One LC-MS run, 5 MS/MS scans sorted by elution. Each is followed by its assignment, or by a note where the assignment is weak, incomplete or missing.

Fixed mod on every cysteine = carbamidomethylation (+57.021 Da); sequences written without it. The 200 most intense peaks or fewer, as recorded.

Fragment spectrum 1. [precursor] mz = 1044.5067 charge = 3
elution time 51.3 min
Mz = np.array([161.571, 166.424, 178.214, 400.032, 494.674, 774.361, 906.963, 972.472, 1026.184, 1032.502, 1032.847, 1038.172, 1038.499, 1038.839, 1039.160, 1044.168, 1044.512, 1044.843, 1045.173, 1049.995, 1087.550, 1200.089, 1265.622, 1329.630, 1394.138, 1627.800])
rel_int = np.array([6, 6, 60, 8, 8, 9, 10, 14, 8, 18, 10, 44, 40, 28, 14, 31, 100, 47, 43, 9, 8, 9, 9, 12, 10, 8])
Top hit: ESKEEETSIDVAGKPNEVTK[GG]AAESPDQK isolated at M+1 - low, 55%; else none of these - low, 45%
Peak identities:
y7 774.361
y9 1087.550
y14 1627.800
y16 2+ 906.963
y22 2+ 1200.089
p-H2O 3+ 1038.172
p-H2O 3+ M+1 1038.499
p-H2O 3+ M+2 1038.839

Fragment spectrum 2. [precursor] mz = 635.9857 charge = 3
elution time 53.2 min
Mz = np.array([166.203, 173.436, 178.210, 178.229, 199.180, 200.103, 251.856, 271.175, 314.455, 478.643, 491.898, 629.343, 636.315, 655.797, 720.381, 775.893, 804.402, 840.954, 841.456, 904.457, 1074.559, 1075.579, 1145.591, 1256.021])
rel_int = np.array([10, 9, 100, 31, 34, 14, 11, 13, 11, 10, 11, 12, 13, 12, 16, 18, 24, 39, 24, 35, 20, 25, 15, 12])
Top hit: AAGVGEFEAGISK[GG]NGQTR - high, 90%
Matched intensity: 24%
Bonds covered: 6 of 17
Peak identities:
y7 904.457
y9 1074.559
y10 1145.591
y13 2+ 775.893
y14 2+ 804.402
b3 200.103

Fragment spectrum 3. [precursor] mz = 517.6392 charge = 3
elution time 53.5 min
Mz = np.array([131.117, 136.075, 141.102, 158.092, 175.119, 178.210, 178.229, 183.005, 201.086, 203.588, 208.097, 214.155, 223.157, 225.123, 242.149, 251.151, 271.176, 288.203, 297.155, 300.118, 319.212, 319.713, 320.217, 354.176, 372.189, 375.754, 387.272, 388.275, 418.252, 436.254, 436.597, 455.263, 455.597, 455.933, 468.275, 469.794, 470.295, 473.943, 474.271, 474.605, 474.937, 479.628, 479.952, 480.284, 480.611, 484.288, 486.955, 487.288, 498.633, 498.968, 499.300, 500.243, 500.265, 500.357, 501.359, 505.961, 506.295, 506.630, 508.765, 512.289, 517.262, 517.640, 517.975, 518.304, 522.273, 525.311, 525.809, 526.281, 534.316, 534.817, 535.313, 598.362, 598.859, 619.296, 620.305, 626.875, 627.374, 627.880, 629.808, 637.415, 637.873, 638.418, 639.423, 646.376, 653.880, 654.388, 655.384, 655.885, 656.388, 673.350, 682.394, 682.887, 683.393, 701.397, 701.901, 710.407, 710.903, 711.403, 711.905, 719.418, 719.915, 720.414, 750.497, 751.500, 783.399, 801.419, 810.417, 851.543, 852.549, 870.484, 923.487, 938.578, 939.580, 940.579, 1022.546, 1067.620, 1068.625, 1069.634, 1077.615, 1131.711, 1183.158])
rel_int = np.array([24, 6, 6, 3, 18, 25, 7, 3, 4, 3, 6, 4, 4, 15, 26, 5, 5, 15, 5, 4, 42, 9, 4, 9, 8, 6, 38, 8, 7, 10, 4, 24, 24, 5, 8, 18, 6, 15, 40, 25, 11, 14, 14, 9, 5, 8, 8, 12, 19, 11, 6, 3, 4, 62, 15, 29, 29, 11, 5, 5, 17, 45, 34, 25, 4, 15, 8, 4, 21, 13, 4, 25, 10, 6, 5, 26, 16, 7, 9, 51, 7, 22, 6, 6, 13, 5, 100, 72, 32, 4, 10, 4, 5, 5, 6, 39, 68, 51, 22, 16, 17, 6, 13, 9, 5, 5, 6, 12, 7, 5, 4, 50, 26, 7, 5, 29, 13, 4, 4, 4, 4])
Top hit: IQK[GG]ESTLHLVLR - very high, 99%
Matched intensity: 62%
Bonds covered: 11 of 11
Peak identities:
y1 175.119
y2 288.203
y3 387.272
y4 500.357
y5 637.415
y5 2+ 319.212
y6 750.497
y6 2+ 375.754
y7 851.543
y8 938.578
y8 2+ 469.794
y9 1067.620
y9 2+ 534.316
y10 2+ 655.384
y11 2+ 719.418
b2 242.149
b3 484.288
b6 801.419
b8 2+ 526.281
y1-NH3 158.092
y2-NH3 271.176
y9-H2O 2+ 525.311
y10-H2O 2+ 646.376
y11-H2O 2+ 710.407
y11-NH3 2+ 710.903
b2-NH3 225.123
b6-H2O 783.399
a2 214.155
p 3+ 517.640
internal LH-CO 223.157
internal LH 251.151
internal K[GG]E-H2O 354.176
internal K[GG]E 372.189
y5 2+ M+1 319.713
y5 2+ M+2 320.217
y3 M+1 388.275
y8 2+ M+1 470.295
y4 M+1 501.359
p 3+ M+1 517.975
y9-H2O 2+ M+1 525.809
y9 2+ M+1 534.817
y5 M+1 638.418
y5 M+2 639.423
y10 2+ M+1 655.885
y10 2+ M+2 656.388
y11-NH3 2+ M+1 711.403
y11-NH3 2+ M+2 711.905
y11 2+ M+1 719.915
y11 2+ M+2 720.414
y6 M+1 751.500
y7 M+1 852.549
y8 M+1 939.580
y8 M+2 940.579
y9 M+1 1068.625
y9 M+2 1069.634

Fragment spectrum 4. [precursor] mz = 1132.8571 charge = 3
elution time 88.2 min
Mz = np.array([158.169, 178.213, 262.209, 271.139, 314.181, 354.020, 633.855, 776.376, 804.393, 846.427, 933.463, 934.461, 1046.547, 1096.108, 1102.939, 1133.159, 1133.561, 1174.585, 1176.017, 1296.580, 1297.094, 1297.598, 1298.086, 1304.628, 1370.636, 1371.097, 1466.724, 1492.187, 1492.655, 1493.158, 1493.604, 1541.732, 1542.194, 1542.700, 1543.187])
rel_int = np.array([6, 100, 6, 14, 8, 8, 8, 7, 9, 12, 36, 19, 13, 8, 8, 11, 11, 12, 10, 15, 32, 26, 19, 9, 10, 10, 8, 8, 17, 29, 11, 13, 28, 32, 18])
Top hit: AK[GG]VDEFPLCGHMVSDEYEQLSSEALEAAR isolated at M+1 - high, 85%; else none of these - very low, 15%
Matched intensity: 24%
Bonds covered: 8 of 28
Source protein: Large ribosomal subunit protein uL16 (RPL10, P27635)
Peak identities:
y8 846.427
y9 933.463
y10 1046.547
y11 1174.585
y13 1466.724
y23 2+ 1296.580
y26 2+ 1492.187
b2 314.181
b6 804.393
y9 M+1 934.461

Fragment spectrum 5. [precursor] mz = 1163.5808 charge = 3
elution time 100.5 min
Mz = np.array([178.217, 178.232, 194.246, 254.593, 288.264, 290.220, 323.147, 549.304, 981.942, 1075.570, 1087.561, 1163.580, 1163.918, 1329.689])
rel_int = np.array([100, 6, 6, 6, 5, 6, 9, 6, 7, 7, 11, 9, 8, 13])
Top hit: GAHGIIVVYDVTDQESFNNVK[GG]QWLQEIDR isolated at M+1 - low, 60%; else none of these - low, 40%
Peak identities:
y8 1087.561
y9 1329.689
b4 323.147
b6 549.304

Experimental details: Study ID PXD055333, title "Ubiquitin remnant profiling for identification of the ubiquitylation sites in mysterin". Biological source: Homo sapiens. Sample conditions: strain: HEK293T; material: cells; genotype: mysterin RING finger mutant (H4014N) overexpression; extract: K-ε-GG ubiquitin remnant peptide enrichment. Digestion enzyme: trypsin. Run on Orbitrap Fusion Lumos, fragmented with HCD.